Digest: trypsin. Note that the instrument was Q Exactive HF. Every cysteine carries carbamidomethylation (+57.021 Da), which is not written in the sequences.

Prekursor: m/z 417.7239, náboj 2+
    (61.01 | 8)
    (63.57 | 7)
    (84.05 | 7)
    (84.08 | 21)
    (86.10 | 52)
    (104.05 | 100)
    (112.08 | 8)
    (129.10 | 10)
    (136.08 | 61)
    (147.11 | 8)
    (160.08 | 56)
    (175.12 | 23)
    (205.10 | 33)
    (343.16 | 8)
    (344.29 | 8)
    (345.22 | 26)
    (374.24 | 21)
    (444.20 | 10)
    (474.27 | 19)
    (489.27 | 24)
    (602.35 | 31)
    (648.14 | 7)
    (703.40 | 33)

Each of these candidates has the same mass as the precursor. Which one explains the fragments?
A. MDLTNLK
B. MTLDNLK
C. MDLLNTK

MTLDNLK, candidate B. Matched b and y ions stand at 3 for A, 5 for B and 2 for C.

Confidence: confident, 99%
Fragment matches: 147.11 y1 | 374.24 y3 | 489.27 y4 | 602.35 y5 | 703.40 y6 | 129.10 y1-H2O | 205.10 a2 | 343.16 internal LDN | 84.08 immonium K-NH3 | 86.10 immonium L/I | 104.05 immonium M